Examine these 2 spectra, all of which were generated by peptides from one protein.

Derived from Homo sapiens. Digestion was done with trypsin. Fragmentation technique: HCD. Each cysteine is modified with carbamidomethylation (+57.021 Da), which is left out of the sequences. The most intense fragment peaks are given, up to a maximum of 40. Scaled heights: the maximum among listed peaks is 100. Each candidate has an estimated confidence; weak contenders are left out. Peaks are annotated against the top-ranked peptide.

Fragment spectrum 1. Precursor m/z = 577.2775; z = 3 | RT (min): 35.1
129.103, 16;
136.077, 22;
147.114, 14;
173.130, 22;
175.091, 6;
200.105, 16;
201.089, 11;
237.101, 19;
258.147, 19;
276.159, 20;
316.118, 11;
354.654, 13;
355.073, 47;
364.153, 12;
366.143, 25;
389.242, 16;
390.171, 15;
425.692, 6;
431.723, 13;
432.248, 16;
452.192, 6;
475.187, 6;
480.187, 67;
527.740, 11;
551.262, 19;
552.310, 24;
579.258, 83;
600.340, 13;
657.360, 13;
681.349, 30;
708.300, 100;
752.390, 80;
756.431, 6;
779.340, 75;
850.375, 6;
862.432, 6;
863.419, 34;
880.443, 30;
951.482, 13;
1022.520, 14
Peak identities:
y1	147.114
y2	276.159
y3	389.242
y4	552.310
y5	681.349
y6	752.390
y7	880.443
y8	951.482
y9	1022.520
b2	237.101
b3	366.143
b4	480.187
b5	579.258
b6	708.300
b6++	354.654
b7	779.340
b7++	390.171
b8	850.375
b8++	425.692
y1-H2O	129.103
y2-H2O	258.147
y7-H2O	862.432
y7-NH3	863.419
y7-H2O++	431.723
a4	452.192
a5	551.262
int(AQ)	200.105
int(EA)	201.089
int(AEY)	364.153
immonium Y	136.077
Assignment: (ac)-GHENVEAAQAEYIEK
How sure: 0.99
Could also be: nothing close

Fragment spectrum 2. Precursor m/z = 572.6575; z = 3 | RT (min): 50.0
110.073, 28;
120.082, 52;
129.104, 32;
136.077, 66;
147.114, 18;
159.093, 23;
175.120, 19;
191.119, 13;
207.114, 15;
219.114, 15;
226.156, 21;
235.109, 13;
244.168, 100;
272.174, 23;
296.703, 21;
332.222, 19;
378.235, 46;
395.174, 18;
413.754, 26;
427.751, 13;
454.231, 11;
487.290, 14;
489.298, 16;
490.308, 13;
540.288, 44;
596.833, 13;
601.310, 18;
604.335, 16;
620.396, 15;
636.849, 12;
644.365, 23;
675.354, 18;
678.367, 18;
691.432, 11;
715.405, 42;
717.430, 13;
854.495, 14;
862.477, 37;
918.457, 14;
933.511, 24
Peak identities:
y1	147.114
y2	244.168
y6	644.365
y7	715.405
y8	862.477
y9	933.511
b6	620.396
b8	854.495
b8++	427.751
b12++	636.849
y1-H2O	129.104
y2-H2O	226.156
b5-H2O	489.298
b13-H2O++	678.367
int(AF-CO)	191.119
int(YA-CO)	207.114
int(AF)	219.114
int(YA)	235.109
immonium H	110.073
immonium F	120.082
immonium Y	136.077
Assignment: HGAKLLYAFAEATVPK
How sure: 0.99
Could also be: nothing close

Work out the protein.
Propionyl-CoA carboxylase beta chain, mitochondrial (PCCB, P05166).

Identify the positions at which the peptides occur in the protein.
HGAKLLYAFAEATVPK (411-426), GHENVEAAQAEYIEK (475-489).

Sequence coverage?
Coverage: 31 of 539 residues, 6%.